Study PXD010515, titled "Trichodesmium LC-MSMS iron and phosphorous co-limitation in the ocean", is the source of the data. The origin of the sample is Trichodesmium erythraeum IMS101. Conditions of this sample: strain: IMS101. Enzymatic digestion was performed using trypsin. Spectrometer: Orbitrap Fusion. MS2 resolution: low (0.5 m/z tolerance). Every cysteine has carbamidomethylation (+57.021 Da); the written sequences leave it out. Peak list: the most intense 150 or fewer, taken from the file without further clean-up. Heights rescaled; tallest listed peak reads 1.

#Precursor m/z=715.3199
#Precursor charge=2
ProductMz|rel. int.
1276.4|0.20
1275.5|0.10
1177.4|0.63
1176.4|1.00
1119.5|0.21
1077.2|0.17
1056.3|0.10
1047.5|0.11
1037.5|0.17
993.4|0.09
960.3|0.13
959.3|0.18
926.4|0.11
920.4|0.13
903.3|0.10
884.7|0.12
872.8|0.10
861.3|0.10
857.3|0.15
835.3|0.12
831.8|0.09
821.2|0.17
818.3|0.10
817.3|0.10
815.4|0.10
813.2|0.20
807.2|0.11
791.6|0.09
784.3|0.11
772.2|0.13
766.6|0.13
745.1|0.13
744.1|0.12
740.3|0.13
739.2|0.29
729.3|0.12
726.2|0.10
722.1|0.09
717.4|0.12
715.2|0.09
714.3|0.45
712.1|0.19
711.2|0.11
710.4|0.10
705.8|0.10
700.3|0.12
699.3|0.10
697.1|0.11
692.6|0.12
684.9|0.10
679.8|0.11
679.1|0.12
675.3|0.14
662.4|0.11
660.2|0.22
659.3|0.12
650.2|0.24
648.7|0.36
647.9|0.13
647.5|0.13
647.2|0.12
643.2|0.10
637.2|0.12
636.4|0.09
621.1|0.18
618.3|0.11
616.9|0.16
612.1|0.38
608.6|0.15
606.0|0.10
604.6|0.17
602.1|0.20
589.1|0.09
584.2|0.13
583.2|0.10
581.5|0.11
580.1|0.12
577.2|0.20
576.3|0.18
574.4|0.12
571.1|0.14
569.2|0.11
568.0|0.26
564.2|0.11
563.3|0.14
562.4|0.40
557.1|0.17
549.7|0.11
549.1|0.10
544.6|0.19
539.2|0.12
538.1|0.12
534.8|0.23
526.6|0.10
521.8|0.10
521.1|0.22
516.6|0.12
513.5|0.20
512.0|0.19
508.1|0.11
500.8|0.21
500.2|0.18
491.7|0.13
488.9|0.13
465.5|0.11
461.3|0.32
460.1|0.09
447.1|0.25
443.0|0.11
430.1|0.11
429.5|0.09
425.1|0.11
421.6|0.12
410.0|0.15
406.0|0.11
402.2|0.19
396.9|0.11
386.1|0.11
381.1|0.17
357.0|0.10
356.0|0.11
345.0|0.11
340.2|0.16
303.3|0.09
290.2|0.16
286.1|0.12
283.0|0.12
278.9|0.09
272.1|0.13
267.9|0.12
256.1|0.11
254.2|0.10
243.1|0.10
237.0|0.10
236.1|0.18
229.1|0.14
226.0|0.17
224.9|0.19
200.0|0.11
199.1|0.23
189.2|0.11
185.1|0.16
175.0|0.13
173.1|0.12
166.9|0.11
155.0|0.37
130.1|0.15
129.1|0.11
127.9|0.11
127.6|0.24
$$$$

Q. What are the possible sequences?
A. GPVGCGYYSWAGR (0.99)

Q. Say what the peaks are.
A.
155.0,b2
175.0,y1
236.1,b3-H2O
254.2,b3
303.3,y3
576.3,y5
739.2,y6
740.3,y6 isotope
959.3,y8
960.3,y8 isotope
1119.5,y9
1176.4,y10
1177.4,y10 isotope
1275.5,y11

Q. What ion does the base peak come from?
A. m/z 1176.4, ion y10, the last 10 residues (GCGYYSWAGR), charge 1+.